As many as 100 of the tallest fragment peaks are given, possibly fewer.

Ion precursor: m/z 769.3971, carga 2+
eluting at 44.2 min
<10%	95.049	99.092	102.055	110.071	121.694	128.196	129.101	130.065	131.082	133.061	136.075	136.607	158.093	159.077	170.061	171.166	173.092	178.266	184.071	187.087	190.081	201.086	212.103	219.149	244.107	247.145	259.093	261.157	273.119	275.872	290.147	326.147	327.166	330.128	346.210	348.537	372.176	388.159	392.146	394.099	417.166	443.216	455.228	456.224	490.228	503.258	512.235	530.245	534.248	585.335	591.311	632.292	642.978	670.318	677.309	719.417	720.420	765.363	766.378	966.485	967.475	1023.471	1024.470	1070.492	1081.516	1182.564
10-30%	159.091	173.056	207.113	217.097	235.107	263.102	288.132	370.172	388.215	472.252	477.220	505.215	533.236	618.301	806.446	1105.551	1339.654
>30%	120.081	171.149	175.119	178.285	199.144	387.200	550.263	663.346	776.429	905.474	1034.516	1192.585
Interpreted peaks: y1 +R = 175.119 | y2 +D = 290.147 | y3 +P = 387.200 | y4 +Y = 550.263 | y5 +I = 663.346 | y6 +L = 776.429 | y7 +E = 905.474 | y8 +E = 1034.516 | y9 +A = 1105.551 | y10 +S = 1192.585 | y11 +F = 1339.654 | b2 +VV = 199.144 | b3 +F = 346.210 | y1-NH3 = 158.093 | y2-NH3 = 273.119 | y3-NH3 = 370.172 | y4-NH3 = 533.236 | a2 = 171.149 | int SA-CO = 131.082 | int SA = 159.077 | int AE-CO = 173.092 | int AE = 201.086 | int FS-CO = 207.113 | int FS-H2O = 217.097 | int VF-CO = 219.149 | int FS = 235.107 | int VF = 247.145 | int EE = 259.093 | int AEE = 330.128 | int EEL = 372.176 | int AEEL = 443.216 | immonium E = 102.055 | immonium F = 120.081 | immonium Y = 136.075
Candidates: {"VVFSAEELIYPDR": "99%"}
PTMs: none
Monoisotopic mass: 1536.7824 Da
Share of listed intensity explained: 65%
Bonds covered: 11 of 12
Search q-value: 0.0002
From protein: Procollagen-lysine,2-oxoglutarate 5-dioxygenase 1 (PLOD1, Q02809)
Neutral mass: 1536.780 Da
Cleavage: one end was not made by the enzyme

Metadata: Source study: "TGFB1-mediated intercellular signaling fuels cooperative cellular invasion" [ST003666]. The sample comes from Homo sapiens. Sample details: material: conditioned medium; strain: follower subpopulation. Proteolytic enzyme: trypsin. Spectra were recorded on Thermo Orbitrap Fusion Lumos Tribrid using HCD fragmentation.